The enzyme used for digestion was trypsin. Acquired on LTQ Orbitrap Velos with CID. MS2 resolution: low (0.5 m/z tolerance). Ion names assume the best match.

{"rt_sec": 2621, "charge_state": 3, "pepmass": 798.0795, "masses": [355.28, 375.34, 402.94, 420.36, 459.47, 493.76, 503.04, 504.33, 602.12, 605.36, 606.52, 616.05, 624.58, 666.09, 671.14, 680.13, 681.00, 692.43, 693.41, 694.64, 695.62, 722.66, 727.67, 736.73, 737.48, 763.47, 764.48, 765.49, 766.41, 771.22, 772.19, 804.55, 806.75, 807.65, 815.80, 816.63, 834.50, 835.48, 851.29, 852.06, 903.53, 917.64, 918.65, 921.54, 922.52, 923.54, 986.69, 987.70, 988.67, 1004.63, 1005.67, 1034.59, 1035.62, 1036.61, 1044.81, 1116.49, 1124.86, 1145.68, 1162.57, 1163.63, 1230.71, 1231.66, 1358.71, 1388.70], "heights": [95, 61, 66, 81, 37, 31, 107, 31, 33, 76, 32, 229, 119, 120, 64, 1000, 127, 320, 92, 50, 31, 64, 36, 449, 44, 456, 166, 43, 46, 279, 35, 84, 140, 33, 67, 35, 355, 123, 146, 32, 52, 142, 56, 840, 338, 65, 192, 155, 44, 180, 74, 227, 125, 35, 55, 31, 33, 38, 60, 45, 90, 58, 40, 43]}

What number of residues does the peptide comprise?
It has 19 residues.

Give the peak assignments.
375.34 -> y3 +AER; 504.33 -> y4 +E; 605.36 -> y5 +T; 692.43 -> y6 +S; 763.47 -> y7 +A; 834.50 -> y8 +A; 921.54 -> y9 +S; 1034.59 -> y10 +L; 1162.57 -> y11 +Q; 1388.70 -> y13 +PE; 420.36 -> b1 +(itraq8)-D; 804.55 -> b4 +RVE; 402.94 -> b4++; 917.64 -> b5 +I; 459.47 -> b5++; 1004.63 -> b6 +S; 503.04 -> b6++; 1230.71 -> b8 +PE; 616.05 -> b8++; 1358.71 -> b9 +Q; 680.13 -> b9++; 736.73 -> b10++ +L; 851.29 -> b13++ +SAA; 903.53 -> y9-H2O; 1145.68 -> y11-NH3; 986.69 -> b6-H2O; 771.22 -> b11-H2O++; 806.75 -> b12-H2O++; 606.52 -> y5 M+1; 693.41 -> y6 M+1; 764.48 -> y7 M+1; 835.48 -> y8 M+1; 918.65 -> b5 M+1; 922.52 -> y9 M+1; 1005.67 -> b6 M+1; 1035.62 -> y10 M+1; 1163.63 -> y11 M+1; 1231.66 -> b8 M+1

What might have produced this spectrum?
1) (itraq8)-DRVEISPEQLSAASTEAER: 99%

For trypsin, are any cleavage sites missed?
1 missed: after R2.

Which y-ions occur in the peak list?
y3, y4, y5, y6, y7, y8, y9, y10, y11 and y13.